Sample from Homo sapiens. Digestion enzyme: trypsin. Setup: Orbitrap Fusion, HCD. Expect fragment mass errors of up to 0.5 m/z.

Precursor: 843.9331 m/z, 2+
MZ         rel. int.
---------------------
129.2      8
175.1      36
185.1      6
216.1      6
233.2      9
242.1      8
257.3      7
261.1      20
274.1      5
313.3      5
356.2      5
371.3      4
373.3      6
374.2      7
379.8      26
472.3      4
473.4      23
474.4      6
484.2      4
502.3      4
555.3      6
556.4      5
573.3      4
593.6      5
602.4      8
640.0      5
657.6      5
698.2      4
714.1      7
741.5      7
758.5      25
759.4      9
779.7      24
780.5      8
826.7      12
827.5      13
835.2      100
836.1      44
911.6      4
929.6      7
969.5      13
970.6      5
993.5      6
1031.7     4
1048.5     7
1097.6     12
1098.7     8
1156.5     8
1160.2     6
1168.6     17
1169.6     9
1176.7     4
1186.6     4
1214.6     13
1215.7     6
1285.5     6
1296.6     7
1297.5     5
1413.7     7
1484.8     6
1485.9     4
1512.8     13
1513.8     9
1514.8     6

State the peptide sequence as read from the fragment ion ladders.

With m/z 843.9331 and charge 2+, the precursor has a neutral mass of 1685.852 Da.

y ions in order from the C-terminus, measured from water plus a proton (19.018):
y1 175.1: +156.1 = R
y2 274.1: +99.0 = V
y4 473.4: +199.3 = maybe A + K/Q; order not shown
y5 602.4: +129.0 = E
y6 758.5: +156.1 = R
The last y ion falls 928.4 short of MH+, which corresponds to an unresolved gap

Series: b; read from: N-terminus; start: a proton (1.007):
b2 261.1: +260.1 = maybe E + M, or F + L/I, or L/I + M(+15.99), or P + Y; order not shown
b3 374.2: +113.1 = L/I
b4 502.3: +128.1 = K/Q
b5 573.3: +71.0 = A
b ion 929.6: +356.3 = an unresolved gap
b ion 1214.6: +285.0 = maybe E + R, or V + W; order not shown
b ion 1285.5: +70.9 = A
b ion 1413.7: +128.2 = K/Q
b ion 1512.8: +99.1 = V
From the end of the b ladder to the whole peptide (MH+, less water): 156.0 = R

Partial sequence: {260.1}L(K/Q)A{356.3}REA(K/Q)VR. Any L could be I.

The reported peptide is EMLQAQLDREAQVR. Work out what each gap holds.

EM accounts for the 260.1 gap (calc. 260.083).
QLD accounts for the 356.3 gap (calc. 356.170).
Calculated mass 1685.852 Da; observed 1685.852 Da.

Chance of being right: 0.99
Assignments: 175.1 [y1], 274.1 [y2], 473.4 [y4], 602.4 [y5], 758.5 [y6], 593.6 [y10(2+)], 657.6 [y11(2+)], 714.1 [y12(2+)], 779.7 [y13(2+)], 261.1 [b2], 374.2 [b3], 502.3 [b4], 573.3 [b5], 929.6 [b8], 1214.6 [b10], 1285.5 [b11], 1413.7 [b12], 1512.8 [b13], 257.3 [y2-NH3], 741.5 [y6-NH3], 969.5 [y8-NH3], 1097.6 [y9-NH3], 1168.6 [y10-NH3], 1296.6 [y11-NH3], 356.2 [b3-H2O], 484.2 [b4-H2O], 555.3 [b5-H2O], 911.6 [b8-H2O], 233.2 [a2], 1186.6 [a10], 1484.8 [a13], 835.2 [p-H2O(2+)], 474.4 [y4 13C], 759.4 [y6 13C], 970.6 [y8-NH3 13C], 1098.7 [y9-NH3 13C], 1169.6 [y10-NH3 13C], 1215.7 [b10 13C], 1297.5 [y11-NH3 13C], 1513.8 [b13 13C]